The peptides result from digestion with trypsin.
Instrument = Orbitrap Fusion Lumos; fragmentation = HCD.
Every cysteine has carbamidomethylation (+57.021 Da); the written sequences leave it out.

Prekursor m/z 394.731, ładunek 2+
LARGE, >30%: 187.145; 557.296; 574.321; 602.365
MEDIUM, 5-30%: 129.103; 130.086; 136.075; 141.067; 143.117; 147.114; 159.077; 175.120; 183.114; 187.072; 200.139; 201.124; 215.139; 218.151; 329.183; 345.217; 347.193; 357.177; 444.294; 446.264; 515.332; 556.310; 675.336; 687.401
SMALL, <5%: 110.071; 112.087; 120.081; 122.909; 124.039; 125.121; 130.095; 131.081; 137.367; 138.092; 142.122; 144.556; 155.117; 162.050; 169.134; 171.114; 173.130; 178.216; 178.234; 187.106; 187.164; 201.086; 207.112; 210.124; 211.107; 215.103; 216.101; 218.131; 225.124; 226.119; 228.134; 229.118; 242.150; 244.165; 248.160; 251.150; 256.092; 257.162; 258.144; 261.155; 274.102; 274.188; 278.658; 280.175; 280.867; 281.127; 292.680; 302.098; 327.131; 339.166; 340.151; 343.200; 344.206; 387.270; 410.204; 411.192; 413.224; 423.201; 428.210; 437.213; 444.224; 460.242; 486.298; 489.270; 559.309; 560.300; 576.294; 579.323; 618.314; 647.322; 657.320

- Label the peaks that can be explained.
    147.114 y(1)+
  218.151 y(2)+
  347.193 y(3)+
  446.264 y(4)+
  574.321 y(5)+
  687.401 y(6)+
  344.206 y(6)++
  215.139 b(2)+
  343.200 b(3)+
  129.103 y(1)-H2O+
  130.086 y(1)-NH3+
  200.139 y(2)-H2O+
  201.124 y(2)-NH3+
  329.183 y(3)-H2O+
  556.310 y(5)-H2O+
  557.296 y(5)-NH3+
  278.658 y(5)-H2O++
  187.145 a(2)+
  201.086 int. EA
  211.107 int. VE-H2O
  228.134 int. QV
  229.118 int. VE
  242.150 int. LQ
  339.166 int. QVE-H2O
  357.177 int. QVE

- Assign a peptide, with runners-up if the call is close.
  TLQVEAK
Confidence in the match: 99%

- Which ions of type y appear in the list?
  y1, y2, y3, y4, y5 and y6.

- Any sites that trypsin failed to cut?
  No.

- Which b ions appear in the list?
  b2 and b3.